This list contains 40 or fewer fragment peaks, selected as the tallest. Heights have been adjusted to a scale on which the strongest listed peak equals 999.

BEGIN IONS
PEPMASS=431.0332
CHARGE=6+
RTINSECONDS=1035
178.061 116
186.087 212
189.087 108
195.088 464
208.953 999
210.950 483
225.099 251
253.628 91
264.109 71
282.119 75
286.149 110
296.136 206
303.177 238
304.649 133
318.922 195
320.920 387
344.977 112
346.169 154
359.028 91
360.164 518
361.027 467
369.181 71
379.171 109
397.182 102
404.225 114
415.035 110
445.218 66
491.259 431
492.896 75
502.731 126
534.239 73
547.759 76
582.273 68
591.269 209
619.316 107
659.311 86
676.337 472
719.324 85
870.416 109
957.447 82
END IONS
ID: HGTTHGQIGDTTGHSHSGHGQSTQR
How sure: 0.99
Runners-up: nothing close
Molecular formula: C102H157N41O39
Error: -0.3 ppm
Share of listed intensity explained: 58%
Cleavages seen: 17 of 24
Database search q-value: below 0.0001
Protein: Filaggrin-2 (FLG2, Q5D862)
Order taken from the database: H1-G2, I8-G9, T12-S15, G18-H19, Q24-R25
Fragment matches: int(GQ) (186.087), int(ST) (189.087), b2+ (195.088), int(HS) (225.099), int(GHS-H2O) (264.109), int(GHS) (282.119), y2-NH3+ (286.149), b3+ (296.136), y2+ (303.177), b7++ (360.164), b4-H2O+ (379.171), b4+ (397.182), y3+ (404.225), b9++ (445.218), y4+ (491.259), y14+++ (492.896), b10++ (502.731), b5+ (534.239), y10++ (547.759), y11-H2O++ (582.273), b6+ (591.269), y5+ (619.316), y6-NH3+ (659.311), y6+ (676.337), b7+ (719.324), y8+ (870.416), y9+ (957.447)

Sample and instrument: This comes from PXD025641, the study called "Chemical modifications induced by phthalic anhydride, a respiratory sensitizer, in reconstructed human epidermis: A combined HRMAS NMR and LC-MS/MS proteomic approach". Sample species: Homo sapiens. The sample: material: reconstructed human epidermis; treatment: phthalic anhydride (13C). For digestion, trypsin was used. The mass spectrometer was Q Exactive HF.